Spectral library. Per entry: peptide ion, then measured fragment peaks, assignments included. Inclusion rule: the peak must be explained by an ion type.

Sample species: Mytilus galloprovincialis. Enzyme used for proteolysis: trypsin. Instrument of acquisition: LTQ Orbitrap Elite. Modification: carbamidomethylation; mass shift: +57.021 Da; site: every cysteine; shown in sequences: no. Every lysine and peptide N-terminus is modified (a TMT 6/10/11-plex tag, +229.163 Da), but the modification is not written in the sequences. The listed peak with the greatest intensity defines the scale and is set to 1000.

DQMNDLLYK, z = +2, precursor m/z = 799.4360
m/z=136.0751; h=70; assignment=imm. Y
m/z=230.1701; h=1000; assignment=tag ion
m/z=343.1601; h=45; assignment=internal NDL
m/z=345.1970; h=497; assignment=b1
m/z=361.1167; h=33; assignment=internal MND
m/z=376.2751; h=362; assignment=y1
m/z=473.2552; h=232; assignment=b2
m/z=539.3391; h=291; assignment=y2
m/z=576.3035; h=83; assignment=a3
m/z=604.2952; h=131; assignment=b3
m/z=652.4226; h=110; assignment=y3
m/z=690.3442; h=39; assignment=a4
m/z=718.3403; h=99; assignment=b4
m/z=765.5068; h=126; assignment=y4
m/z=790.9270; h=32; assignment=parent-NH3++
m/z=816.3386; h=42; assignment=b5-NH3
m/z=833.3656; h=907; assignment=b5
m/z=946.4484; h=274; assignment=b6
m/z=994.5735; h=55; assignment=y6
m/z=1059.5265; h=161; assignment=b7
Certainty: 99%

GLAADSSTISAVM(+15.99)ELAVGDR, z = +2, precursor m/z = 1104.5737
m/z=175.1187; h=653; assignment=y1
m/z=230.1701; h=786; assignment=tag ion
m/z=259.1964; h=369; assignment=a1
m/z=273.1195; h=174; assignment=y2-NH3
m/z=287.1911; h=913; assignment=b1
m/z=330.1397; h=156; assignment=y3-NH3
m/z=347.1675; h=265; assignment=y3
m/z=372.2800; h=816; assignment=a2
m/z=400.2747; h=878; assignment=b2
m/z=443.3177; h=261; assignment=a3
m/z=471.3135; h=656; assignment=b3
m/z=542.3463; h=175; assignment=b4
m/z=630.3564; h=638; assignment=y6
m/z=657.3752; h=1000; assignment=b5
m/z=741.3865; h=264; assignment=y7-H2O
m/z=744.4082; h=312; assignment=b6
m/z=759.3987; h=199; assignment=y7
m/z=831.4363; h=398; assignment=b7
m/z=842.4331; h=172; assignment=y8-CH4SO
m/z=932.4796; h=475; assignment=b8
m/z=1027.5511; h=180; assignment=b9-H2O
m/z=1099.5750; h=305; assignment=y11-CH4SO
m/z=1132.5989; h=350; assignment=b10
m/z=1487.7583; h=952; assignment=y15-CH4SO
Certainty: 99%

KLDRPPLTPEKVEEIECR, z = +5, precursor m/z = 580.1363
m/z=102.0546; h=104; assignment=imm. E
m/z=133.0433; h=83; assignment=imm. C(cam)
m/z=158.0928; h=66; assignment=y1-NH3
m/z=175.1189; h=283; assignment=y1
m/z=230.1701; h=614; assignment=tag ion
m/z=294.2181; h=62; assignment=b1++
m/z=318.1235; h=110; assignment=y2-NH3
m/z=335.1497; h=480; assignment=y2
m/z=408.2736; h=170; assignment=b3++
m/z=464.1930; h=77; assignment=y3
m/z=486.3250; h=88; assignment=b4++
m/z=577.2772; h=224; assignment=y4
m/z=655.0803; h=71; assignment=b11+++
m/z=706.3204; h=335; assignment=y5
m/z=835.3617; h=614; assignment=y6
m/z=914.9882; h=60; assignment=y13++
m/z=934.4269; h=285; assignment=y7
m/z=954.6127; h=1000; assignment=b4-NH3
m/z=1051.6674; h=172; assignment=b5-NH3
m/z=1291.6843; h=150; assignment=y8
m/z=1379.8772; h=209; assignment=b8
m/z=1420.7297; h=97; assignment=y9
m/z=1517.7850; h=841; assignment=y10
m/z=1618.8281; h=256; assignment=y11
Certainty: 99%

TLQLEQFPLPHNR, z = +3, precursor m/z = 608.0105
m/z=101.0704; h=147; assignment=imm. Q
m/z=102.0548; h=101; assignment=imm. E
m/z=110.0710; h=90; assignment=imm. H
m/z=120.0807; h=547; assignment=imm. F
m/z=175.1191; h=103; assignment=y1
m/z=183.1492; h=159; assignment=internal PL-CO
m/z=207.1241; h=90; assignment=internal PH-CO
m/z=211.1447; h=48; assignment=internal PL
m/z=230.1700; h=187; assignment=tag ion
m/z=235.1187; h=275; assignment=internal PH
m/z=242.1502; h=32; assignment=internal LQ
m/z=243.1343; h=51; assignment=internal LE
m/z=262.1417; h=36; assignment=y4++
m/z=272.1360; h=33; assignment=y2-NH3
m/z=289.1620; h=75; assignment=y2
m/z=303.2237; h=47; assignment=a1
m/z=331.2178; h=272; assignment=b1
m/z=349.1615; h=66; assignment=internal PHN
m/z=409.1943; h=120; assignment=y3-NH3
m/z=416.3079; h=38; assignment=a2
m/z=426.2206; h=81; assignment=y3
m/z=444.3022; h=427; assignment=b2
m/z=506.2474; h=265; assignment=y4-NH3
m/z=523.2733; h=646; assignment=y4
m/z=544.3659; h=120; assignment=a3
m/z=572.3604; h=1000; assignment=b3
m/z=619.3340; h=31; assignment=y5-NH3
m/z=636.3577; h=150; assignment=y5
m/z=657.4496; h=147; assignment=a4
m/z=685.4446; h=394; assignment=b4
m/z=716.3839; h=52; assignment=y6-NH3
m/z=733.4094; h=695; assignment=y6
m/z=786.4905; h=139; assignment=a5
m/z=814.4863; h=395; assignment=b5
m/z=880.4814; h=91; assignment=y7
m/z=914.5515; h=66; assignment=a6
m/z=942.5446; h=174; assignment=b6
m/z=1008.5295; h=31; assignment=y8
Certainty: 99%

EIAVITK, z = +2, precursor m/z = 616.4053
m/z=230.1699; h=1000; assignment=tag ion
m/z=284.1968; h=46; assignment=internal IAV
m/z=331.2179; h=310; assignment=a1
m/z=359.2124; h=684; assignment=b1
m/z=376.2754; h=254; assignment=y1
m/z=444.3016; h=122; assignment=a2
m/z=472.2962; h=370; assignment=b2
m/z=477.3230; h=297; assignment=y2
m/z=515.3391; h=94; assignment=a3
m/z=543.3329; h=685; assignment=b3
m/z=590.4075; h=309; assignment=y3
m/z=614.4070; h=122; assignment=a4
m/z=642.4019; h=482; assignment=b4
m/z=689.4745; h=143; assignment=y4
m/z=755.4860; h=175; assignment=b5
m/z=760.5140; h=219; assignment=y5
m/z=856.5284; h=29; assignment=b6
m/z=873.5962; h=130; assignment=y6
m/z=1231.8032; h=327; assignment=parent
Certainty: 99%